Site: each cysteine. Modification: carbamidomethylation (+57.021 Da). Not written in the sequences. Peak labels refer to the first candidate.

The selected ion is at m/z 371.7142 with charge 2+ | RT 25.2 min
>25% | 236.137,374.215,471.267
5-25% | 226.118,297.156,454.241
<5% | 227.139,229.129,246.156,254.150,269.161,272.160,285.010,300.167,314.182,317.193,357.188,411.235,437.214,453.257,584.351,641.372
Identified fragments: 246.156 -> y2 +AR, 317.193 -> y3 +A, 374.215 -> y4 +G, 471.267 -> y5 +P, 236.137 -> y5++, 584.351 -> y6 +L, 641.372 -> y7 +G, 272.160 -> b3 +TGL, 229.129 -> y2-NH3, 300.167 -> y3-NH3, 357.188 -> y4-NH3, 454.241 -> y5-NH3, 254.150 -> b3-H2O, 226.118 -> internal-PGA, 297.156 -> internal-PGAA
What it could be:
#1 TGLPGAAR, probability 0.99
Elemental formula: C31H55N11O10 | Calculated monoisotopic mass: 741.4133 Da | Precursor error: +0.7 ppm | Explained intensity: 94% | Precursor neutral mass: 741.414 Da | Termini: one end was not made by the enzyme

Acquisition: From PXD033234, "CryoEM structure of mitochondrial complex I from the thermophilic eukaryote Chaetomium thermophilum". Sample species: Thermochaetoides thermophila. Conditions of this sample: material: purified mitochondrial complex I. Peptides were generated by digestion with trypsin. Recorded with HCD fragmentation (instrument: Orbitrap Fusion Lumos).